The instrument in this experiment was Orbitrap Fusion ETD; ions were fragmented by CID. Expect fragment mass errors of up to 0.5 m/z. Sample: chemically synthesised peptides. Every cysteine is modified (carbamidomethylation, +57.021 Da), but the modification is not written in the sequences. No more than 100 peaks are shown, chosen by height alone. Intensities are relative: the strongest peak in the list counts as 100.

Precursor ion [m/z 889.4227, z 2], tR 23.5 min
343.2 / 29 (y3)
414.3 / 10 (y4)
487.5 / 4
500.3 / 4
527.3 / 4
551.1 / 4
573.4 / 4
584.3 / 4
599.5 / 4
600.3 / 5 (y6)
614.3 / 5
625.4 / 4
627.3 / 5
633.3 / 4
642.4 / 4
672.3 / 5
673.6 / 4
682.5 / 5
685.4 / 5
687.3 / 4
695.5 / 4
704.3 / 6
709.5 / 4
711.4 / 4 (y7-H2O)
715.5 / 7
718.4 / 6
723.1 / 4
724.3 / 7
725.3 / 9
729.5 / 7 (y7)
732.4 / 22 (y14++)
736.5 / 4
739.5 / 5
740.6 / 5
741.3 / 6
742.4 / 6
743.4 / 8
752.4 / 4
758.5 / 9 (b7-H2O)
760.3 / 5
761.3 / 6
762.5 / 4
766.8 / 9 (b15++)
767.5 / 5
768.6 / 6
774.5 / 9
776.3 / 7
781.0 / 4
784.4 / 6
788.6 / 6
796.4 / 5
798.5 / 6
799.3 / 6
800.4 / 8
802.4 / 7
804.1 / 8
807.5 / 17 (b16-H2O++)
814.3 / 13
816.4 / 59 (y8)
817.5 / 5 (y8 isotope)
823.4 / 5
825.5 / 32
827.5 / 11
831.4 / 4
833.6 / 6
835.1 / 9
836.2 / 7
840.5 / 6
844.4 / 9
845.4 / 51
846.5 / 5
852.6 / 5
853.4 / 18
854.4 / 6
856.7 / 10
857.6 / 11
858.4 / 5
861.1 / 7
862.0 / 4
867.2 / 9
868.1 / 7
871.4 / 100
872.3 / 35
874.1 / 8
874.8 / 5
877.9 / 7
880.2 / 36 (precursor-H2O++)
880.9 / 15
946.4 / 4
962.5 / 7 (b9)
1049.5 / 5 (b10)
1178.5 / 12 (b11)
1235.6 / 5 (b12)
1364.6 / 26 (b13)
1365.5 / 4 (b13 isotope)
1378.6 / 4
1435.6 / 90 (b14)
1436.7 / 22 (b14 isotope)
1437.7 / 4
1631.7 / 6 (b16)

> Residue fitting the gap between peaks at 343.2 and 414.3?
The step is 71.1; alanine (A) has residue mass 71.0 and matches it.

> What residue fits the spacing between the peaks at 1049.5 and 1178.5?
The distance between the peaks is 129.0, which fits the residue mass of glutamate (E), 129.0.

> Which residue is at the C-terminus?
Glutamine [Q].

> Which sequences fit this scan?
* SNLPVHQDASEGEAPVQ (prob. 99%)

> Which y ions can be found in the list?
y3, y4, y6, y7, y8 and y14.

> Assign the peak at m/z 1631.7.
The peak at m/z 1631.7 belongs to b16, i.e. the first 16 residues (SNLPVHQDASEGEAPV), charge 1+.